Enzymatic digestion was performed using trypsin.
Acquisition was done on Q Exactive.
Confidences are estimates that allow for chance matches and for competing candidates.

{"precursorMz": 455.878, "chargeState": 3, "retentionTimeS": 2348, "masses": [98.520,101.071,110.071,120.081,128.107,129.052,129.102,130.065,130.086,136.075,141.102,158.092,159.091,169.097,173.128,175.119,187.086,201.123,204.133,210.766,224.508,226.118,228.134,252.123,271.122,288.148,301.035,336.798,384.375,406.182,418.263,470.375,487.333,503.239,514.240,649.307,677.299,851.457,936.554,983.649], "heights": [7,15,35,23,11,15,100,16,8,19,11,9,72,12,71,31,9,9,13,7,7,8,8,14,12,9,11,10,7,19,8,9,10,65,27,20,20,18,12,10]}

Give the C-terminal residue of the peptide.
R, arginine.

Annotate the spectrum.
y1+ +R = 175.12, y3+ +AC(+57.02) = 406.18, y4+ +P = 503.24, y4++ = 252.12, b2+ +MR = 288.15, b4+ +PE = 514.24, b5+ +Y = 677.30, y1-NH3+ = 158.09, b2-NH3+ = 271.12, a5+ = 649.31, immonium Y = 136.08, immonium W = 159.09

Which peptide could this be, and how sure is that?
1. MRPEYWPAC(+57.02)R 0.99